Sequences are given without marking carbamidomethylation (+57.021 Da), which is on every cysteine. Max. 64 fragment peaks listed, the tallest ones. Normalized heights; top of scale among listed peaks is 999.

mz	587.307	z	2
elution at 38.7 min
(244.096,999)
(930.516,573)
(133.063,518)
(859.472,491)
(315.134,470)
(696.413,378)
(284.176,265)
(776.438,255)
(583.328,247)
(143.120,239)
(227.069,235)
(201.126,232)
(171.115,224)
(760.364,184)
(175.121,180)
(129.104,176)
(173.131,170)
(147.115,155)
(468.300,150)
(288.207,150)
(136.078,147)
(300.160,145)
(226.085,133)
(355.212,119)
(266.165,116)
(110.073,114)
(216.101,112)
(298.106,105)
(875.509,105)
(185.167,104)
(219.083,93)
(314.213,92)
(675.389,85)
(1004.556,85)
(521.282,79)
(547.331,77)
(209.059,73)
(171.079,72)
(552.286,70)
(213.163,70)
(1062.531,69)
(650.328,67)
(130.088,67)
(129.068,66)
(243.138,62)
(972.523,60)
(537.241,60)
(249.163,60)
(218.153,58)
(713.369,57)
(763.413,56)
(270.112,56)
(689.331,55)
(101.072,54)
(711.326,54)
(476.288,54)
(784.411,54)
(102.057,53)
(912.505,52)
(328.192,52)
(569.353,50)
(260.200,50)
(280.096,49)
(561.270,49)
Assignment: DQAYLDLAHK
P(correct): 99%
Modifications: none
Molecular formula: C52H80N14O17
Calculated monoisotopic mass: 1172.5826 Da
Matched intensity: 56%
Bond coverage: 8 of 9
Taxon: Carnobacterium maltaromaticum
Assigned peaks:
mz,ion
101.072,Q immonium
110.073,H immonium
129.104,y1-H2O
130.088,y1-NH3
136.078,Y immonium
147.115,y1
216.101,a2
226.085,b2-H2O
227.069,b2-NH3
244.096,b2
266.165,y2-H2O
284.176,y2
298.106,b3-NH3
300.160,int DLA
315.134,b3
355.212,y3
468.300,y4
521.282,y9-NH3²⁺
583.328,y5
696.413,y6
859.472,y7
912.505,y8-H2O
930.516,y8

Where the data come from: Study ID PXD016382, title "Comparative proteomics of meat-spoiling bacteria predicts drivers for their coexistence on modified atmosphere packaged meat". Sample conditions: material: bacterial cells; medium: meat simulation medium; time: exponential growth phase. The peptides come from proteins digested with trypsin. Acquired on Q Exactive HF-X with HCD.